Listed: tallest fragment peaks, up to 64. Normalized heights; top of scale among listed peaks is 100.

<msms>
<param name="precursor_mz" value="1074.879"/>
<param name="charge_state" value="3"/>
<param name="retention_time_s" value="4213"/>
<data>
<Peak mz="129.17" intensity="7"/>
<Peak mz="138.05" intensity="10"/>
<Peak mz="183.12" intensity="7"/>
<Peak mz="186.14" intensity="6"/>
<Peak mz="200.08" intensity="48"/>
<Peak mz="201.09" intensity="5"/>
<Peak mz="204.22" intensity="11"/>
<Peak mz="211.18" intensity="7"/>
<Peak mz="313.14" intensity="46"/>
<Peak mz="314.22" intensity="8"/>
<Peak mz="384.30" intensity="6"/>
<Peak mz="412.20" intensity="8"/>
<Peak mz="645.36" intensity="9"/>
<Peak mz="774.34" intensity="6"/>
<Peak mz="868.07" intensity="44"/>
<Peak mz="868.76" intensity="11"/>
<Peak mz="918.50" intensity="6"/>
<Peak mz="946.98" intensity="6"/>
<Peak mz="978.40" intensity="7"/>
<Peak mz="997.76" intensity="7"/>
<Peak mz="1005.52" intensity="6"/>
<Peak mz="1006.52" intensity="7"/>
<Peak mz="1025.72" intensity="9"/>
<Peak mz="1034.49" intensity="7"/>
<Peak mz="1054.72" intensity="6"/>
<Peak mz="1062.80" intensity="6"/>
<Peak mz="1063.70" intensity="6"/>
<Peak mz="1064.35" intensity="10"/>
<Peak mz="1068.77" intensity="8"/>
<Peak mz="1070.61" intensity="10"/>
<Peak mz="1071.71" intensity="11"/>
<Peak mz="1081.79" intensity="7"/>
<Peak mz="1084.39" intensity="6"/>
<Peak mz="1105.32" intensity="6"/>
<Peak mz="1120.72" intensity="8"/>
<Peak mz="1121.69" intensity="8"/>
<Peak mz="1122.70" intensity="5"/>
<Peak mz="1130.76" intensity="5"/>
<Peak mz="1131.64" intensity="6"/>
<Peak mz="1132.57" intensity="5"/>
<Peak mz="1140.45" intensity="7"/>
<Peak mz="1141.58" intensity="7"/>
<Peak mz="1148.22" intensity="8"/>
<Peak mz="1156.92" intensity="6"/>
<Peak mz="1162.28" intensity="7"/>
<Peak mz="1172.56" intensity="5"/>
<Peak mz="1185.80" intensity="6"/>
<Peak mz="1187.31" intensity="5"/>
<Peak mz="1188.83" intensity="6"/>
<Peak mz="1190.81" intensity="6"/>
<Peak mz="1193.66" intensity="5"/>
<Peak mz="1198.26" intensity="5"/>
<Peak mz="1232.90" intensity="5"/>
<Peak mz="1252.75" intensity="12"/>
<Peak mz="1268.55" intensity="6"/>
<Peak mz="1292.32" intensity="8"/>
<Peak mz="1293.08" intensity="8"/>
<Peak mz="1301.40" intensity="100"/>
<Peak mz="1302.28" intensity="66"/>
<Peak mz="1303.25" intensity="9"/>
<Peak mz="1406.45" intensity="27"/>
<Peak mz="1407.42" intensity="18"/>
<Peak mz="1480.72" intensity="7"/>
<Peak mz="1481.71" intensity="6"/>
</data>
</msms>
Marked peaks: 918.50 = y9; 1120.72 = y11 +CV; 1480.72 = y15; 1301.40 = y25(2+); 868.07 = y25(3+); 1406.45 = y27(2+) +PL; 200.08 = b2 +AQ; 313.14 = b3 +L; 412.20 = b4 +V; 1188.83 = b23(2+); 129.17 = y1-H2O; 183.12 = b2-NH3; 1252.75 = y24(2+) or b24(2+); 1068.77 = prec-H2O(3+); 1481.71 = y15 13C
Proposed peptide: AQLVPLPPSTYVEFTVSGTDCVAKEATEAAK
Match confidence: highly likely
Close rivals: none
Formula: C143H228N34O48S | Monoisotopic mass: 3221.6166 Da | Intensity explained: 45% | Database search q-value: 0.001 | Source protein: Alpha-2-HS-glycoprotein (AHSG, P02765) | Neutral mass: 3221.615 Da

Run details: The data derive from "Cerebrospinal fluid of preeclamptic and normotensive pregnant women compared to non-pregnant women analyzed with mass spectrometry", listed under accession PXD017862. Origin (species): Homo sapiens. The peptides come from proteins digested with trypsin. The spectra come from Orbitrap Fusion Lumos, and fragmentation was by HCD. Fragments were measured at unit resolution, so match them within 0.5 m/z.